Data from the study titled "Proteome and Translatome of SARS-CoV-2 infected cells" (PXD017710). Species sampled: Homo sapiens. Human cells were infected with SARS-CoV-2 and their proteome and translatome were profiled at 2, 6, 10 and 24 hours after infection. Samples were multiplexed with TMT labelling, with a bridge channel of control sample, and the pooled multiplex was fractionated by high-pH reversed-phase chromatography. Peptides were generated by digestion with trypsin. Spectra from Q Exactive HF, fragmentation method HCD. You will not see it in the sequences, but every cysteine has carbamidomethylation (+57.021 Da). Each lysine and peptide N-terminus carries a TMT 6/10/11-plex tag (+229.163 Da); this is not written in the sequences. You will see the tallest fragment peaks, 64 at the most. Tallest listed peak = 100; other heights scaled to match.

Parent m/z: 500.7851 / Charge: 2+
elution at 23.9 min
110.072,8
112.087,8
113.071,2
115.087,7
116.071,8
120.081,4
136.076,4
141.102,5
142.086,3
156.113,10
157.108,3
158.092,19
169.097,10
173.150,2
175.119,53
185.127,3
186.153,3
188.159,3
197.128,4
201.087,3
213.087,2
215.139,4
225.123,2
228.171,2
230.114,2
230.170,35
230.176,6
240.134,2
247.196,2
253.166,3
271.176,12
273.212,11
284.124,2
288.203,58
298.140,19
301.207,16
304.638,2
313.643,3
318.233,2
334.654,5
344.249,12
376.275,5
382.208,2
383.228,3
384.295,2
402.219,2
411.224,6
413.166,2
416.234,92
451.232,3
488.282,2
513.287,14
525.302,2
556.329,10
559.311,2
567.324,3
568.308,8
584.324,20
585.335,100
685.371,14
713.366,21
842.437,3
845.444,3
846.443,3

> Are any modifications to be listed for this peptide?
Negative.

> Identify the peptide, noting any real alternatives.
ADPAELR
Confidence: high
Runners-up: nothing close

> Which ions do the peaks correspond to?
112.087 (imm. R-NH3); 141.102 (int PA-CO); 157.108 (y1-H2O); 158.092 (y1-NH3); 169.097 (int PA); 175.119 (y1); 201.087 (int AE); 213.087 (int DP); 230.170 (whole tag); 271.176 (y2-NH3); 273.212 (a1); 284.124 (int DPA); 288.203 (y2); 298.140 (int PAE); 301.207 (b1); 411.224 (int PAEL); 413.166 (int DPAE); 416.234 (b2); 488.282 (y4); 513.287 (b3); 556.329 (a4); 567.324 (y5-H2O); 568.308 (y5-NH3); 584.324 (b4); 585.335 (y5); 685.371 (a5); 713.366 (b5)

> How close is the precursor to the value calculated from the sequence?
The error is +0.4 ppm, given a calculated m/z of 500.7849.